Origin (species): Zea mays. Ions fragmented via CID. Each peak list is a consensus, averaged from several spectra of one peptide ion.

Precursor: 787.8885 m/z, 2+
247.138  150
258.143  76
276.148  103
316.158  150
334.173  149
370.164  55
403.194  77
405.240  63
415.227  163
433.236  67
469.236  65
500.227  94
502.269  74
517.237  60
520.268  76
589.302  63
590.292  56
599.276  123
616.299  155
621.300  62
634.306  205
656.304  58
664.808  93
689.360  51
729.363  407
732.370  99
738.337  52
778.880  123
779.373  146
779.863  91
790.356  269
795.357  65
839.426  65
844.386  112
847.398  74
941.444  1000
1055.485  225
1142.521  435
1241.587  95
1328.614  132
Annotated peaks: y2 +EK at 276.148, y6 at 729.363, y7 +D at 844.386, y8 +P at 941.444, y9 +N at 1055.485, y10 +S at 1142.521, y11 +V at 1241.587, y11^2+ at 621.300, y12 +S at 1328.614, y12^2+ at 664.808, y13^2+ +F at 738.337, b2 +VF at 247.138, b3 +S at 334.173, b4 +V at 433.236, b5 +S at 520.268, b6 +N at 634.306, y2-H2O at 258.143, y12-NH3^2+ at 656.304, b3-H2O at 316.158, b4-H2O at 415.227, b5-H2O at 502.269, b6-H2O at 616.299, a4 at 405.240, parent-H2O^2+ at 778.880, parent-NH3^2+ at 779.373, parent-NH3^2+ isotope at 779.863
Assignment: VFSVSNPDPQEVEK
Reliability: 0.99
Modified residues: none
Bond coverage: 9 of 13